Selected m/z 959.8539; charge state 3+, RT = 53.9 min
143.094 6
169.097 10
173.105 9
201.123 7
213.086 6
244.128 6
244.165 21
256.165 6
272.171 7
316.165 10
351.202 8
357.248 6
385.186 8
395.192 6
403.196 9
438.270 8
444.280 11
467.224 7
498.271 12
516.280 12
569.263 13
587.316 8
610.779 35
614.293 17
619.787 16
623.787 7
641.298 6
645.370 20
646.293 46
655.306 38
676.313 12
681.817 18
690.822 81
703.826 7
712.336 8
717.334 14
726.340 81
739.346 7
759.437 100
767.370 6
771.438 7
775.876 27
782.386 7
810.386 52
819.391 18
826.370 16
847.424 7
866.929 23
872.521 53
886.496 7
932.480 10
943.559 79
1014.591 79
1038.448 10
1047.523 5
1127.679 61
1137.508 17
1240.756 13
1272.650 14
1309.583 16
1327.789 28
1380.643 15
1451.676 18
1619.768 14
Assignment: TDLHFPDPDVTAAAVSILAALPAFSLPK, probability 99%
Theoretical neutral mass: 2876.5324 Da
Precursor mass error: +2.6 ppm
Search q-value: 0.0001
Precursor neutral mass: 2876.540 Da
Order not shown by the fragments: T1-H4, P6-D7, P8-D9, P22-F24, P27-K28
Fragment ions:
| m/z | ion |
|---|---|
| 244.17 | y2+ |
| 357.25 | y3+ |
| 444.28 | y4+ |
| 759.44 | y7+ |
| 872.52 | y8+ |
| 943.56 | y9+ |
| 1014.59 | y10+ |
| 1127.68 | y11+ |
| 1240.76 | y12+ |
| 1327.79 | y13+ |
| 467.22 | b4+ |
| 614.29 | b5+ |
| 826.37 | b7+ |
| 1038.45 | b9+ |
| 1137.51 | b10+ |
| 569.26 | b10++ |
| 619.79 | b11++ |
| 655.31 | b12++ |
| 1380.64 | b13+ |
| 690.82 | b13++ |
| 1451.68 | b14+ |
| 726.34 | b14++ |
| 775.88 | b15++ |
| 819.39 | b16++ |
| 932.48 | b18++ |
| 610.78 | b11-H2O++ |
| 646.29 | b12-H2O++ |
| 681.82 | b13-H2O++ |
| 717.33 | b14-H2O++ |
| 1619.77 | b16-H2O+ |
| 810.39 | b16-H2O++ |
| 866.93 | b17-H2O++ |
| 169.10 | int PA |
| 201.12 | int VT |
| 213.09 | int PD |
| 244.13 | int TAA |
| 256.17 | int LAA |
| 316.17 | int PAF |
| 403.20 | int PAFS |
| 516.28 | int PAFSL |

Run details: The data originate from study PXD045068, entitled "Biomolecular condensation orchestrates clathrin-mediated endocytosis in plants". Origin (species): Arabidopsis thaliana. Experimental condition: strain: PSB-D; material: cell suspension culture. The digest was prepared with trypsin. Instrument = Q Exactive.